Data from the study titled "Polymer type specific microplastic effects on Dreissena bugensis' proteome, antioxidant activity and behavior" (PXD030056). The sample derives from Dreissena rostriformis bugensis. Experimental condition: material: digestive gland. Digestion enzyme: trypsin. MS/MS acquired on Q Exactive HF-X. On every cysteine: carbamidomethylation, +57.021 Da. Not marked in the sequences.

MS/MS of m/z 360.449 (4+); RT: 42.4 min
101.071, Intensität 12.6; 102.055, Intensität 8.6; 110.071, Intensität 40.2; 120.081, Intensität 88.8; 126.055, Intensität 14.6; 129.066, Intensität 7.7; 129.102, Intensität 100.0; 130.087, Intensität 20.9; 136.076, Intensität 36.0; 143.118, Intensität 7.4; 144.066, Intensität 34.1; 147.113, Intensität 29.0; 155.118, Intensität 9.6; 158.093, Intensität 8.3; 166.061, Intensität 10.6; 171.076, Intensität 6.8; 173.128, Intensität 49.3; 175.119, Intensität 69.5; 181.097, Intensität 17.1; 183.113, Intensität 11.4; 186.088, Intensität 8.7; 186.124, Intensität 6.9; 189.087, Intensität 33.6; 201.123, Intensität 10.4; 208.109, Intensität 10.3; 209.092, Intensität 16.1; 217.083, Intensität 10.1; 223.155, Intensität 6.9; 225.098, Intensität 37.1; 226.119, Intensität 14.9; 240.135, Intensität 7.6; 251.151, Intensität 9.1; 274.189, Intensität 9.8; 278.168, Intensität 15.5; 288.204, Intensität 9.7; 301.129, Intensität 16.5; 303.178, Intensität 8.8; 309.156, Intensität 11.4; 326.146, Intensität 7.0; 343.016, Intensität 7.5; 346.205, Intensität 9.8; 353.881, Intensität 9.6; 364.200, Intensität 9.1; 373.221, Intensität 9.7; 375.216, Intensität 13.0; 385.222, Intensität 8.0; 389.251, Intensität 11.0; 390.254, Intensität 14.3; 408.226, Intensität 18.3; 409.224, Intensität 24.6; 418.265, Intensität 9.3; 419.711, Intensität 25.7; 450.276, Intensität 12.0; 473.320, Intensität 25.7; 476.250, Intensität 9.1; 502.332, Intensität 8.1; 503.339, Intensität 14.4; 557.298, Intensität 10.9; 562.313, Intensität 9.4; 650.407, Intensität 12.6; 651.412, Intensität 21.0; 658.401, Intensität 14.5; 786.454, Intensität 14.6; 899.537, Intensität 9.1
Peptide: DTVSHIQGQIGKR
Match confidence: 99%
Modifications: none | Formula: C60H103N21O20 | Theoretical neutral mass: 1437.7688 Da | Bonds covered: 9 of 12 | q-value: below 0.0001 | Neutral mass: 1437.767 Da
Fragment ions:
y1 175.12
immonium H 110.07
a2 189.09
y4 473.32
b8^2 419.71
y7 786.45
y6 658.40
y10^3 375.22
immonium Q 101.07
y8^2 450.28
b2 217.08
y9^3 346.21
y10^2 562.31
y8 899.54
y1-NH3 158.09
y7-NH3^2 385.22